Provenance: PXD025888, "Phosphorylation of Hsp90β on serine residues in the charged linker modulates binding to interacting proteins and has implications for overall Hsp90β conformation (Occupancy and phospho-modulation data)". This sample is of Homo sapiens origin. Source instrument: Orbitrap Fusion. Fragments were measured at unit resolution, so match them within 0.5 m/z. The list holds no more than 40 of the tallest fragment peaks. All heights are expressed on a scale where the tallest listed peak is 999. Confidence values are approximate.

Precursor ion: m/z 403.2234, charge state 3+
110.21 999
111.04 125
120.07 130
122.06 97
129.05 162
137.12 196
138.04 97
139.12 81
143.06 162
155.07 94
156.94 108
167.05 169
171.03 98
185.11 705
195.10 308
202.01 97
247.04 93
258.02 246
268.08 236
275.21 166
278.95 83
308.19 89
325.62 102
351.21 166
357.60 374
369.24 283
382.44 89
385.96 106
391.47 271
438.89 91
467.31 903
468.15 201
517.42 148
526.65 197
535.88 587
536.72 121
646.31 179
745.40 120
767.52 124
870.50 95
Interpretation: HHGLVER(+10)PSR(+10)
Estimated confidence: high
Elemental formula: C38[13C]12H82N12[15N]8O14 | Error: -0.1 ppm | Bond coverage: 6 of 9 | From protein: CREB-regulated transcription coactivator 3 (CRTC3, Q6UUV7) | Observed mass: 1206.648 Da
Annotated peaks:
110.21 999 imm(H)
111.04 125 unassigned
120.07 130 unassigned
122.06 97 unassigned
129.05 162 unassigned
137.12 196 unassigned
138.04 97 unassigned
139.12 81 unassigned
143.06 162 unassigned
155.07 94 unassigned
156.94 108 unassigned
167.05 169 y1-H2O or b3++
171.03 98 unassigned
185.11 705 y1
195.10 308 unassigned
202.01 97 unassigned
247.04 93 a2
258.02 246 unassigned
268.08 236 unassigned
275.21 166 b2
278.95 83 unassigned
308.19 89 unassigned
325.62 102 unassigned
351.21 166 y3-H2O
357.60 374 y9+++
369.24 283 y3
382.44 89 y6++
385.96 106 unassigned
391.47 271 unassigned
438.89 91 y7++
467.31 903 y8++
468.15 201 unassigned
517.42 148 y4-H2O
526.65 197 unassigned
535.88 587 y9++
536.72 121 unassigned
646.31 179 unassigned
745.40 120 unassigned
767.52 124 unassigned
870.50 95 unassigned